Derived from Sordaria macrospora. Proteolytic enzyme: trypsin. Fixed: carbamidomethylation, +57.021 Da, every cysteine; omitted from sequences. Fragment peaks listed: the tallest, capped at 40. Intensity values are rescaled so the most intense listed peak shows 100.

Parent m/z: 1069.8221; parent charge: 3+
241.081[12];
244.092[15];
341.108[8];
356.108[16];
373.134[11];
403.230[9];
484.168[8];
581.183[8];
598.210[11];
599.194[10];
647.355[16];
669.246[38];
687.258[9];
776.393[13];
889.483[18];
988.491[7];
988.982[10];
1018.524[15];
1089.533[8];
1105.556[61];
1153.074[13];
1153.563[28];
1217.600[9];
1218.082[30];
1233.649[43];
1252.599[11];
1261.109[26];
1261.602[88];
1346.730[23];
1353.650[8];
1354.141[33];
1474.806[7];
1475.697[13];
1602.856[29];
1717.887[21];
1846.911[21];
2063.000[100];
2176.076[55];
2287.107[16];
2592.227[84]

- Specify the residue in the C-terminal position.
  It is arginine (R).

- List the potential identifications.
  EEDQNASEELSEEDQQLKSELEMLVER
Conf.: almost certain, 99%

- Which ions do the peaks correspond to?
  403.230 y3, 647.355 y5, 776.393 y6, 889.483 y7, 1018.524 y8, 1105.556 y9, 1233.649 y10, 1346.730 y11, 1474.806 y12, 1602.856 y13, 1717.887 y14, 1846.911 y15, 988.491 y16++, 2063.000 y17, 2176.076 y18, 1153.074 y19++, 1217.600 y20++, 1261.109 y21++, 2592.227 y22, 1353.650 y23++, 687.258 b6, 2287.107 y19-H2O, 1252.599 y21-NH3++, 241.081 b2-H2O, 356.108 b3-H2O, 484.168 b4-H2O, 598.210 b5-H2O, 599.194 b5-NH3, 669.246 b6-H2O, 244.092 int DQ, 373.134 int EDQ

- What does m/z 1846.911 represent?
  The peak at m/z 1846.911 belongs to y15, i.e. the last 15 residues (EDQQLKSELEMLVER), charge 1+.

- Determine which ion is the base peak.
  m/z 2063.000 is labelled y17, which refers to the last 17 residues (SEEDQQLKSELEMLVER), charge 1+.

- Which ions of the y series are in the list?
  y3, y5, y6, y7, y8, y9, y10, y11, y12, y13, y14, y15, y16, y17, y18, y19, y20, y21, y22 and y23.

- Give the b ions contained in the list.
  b6.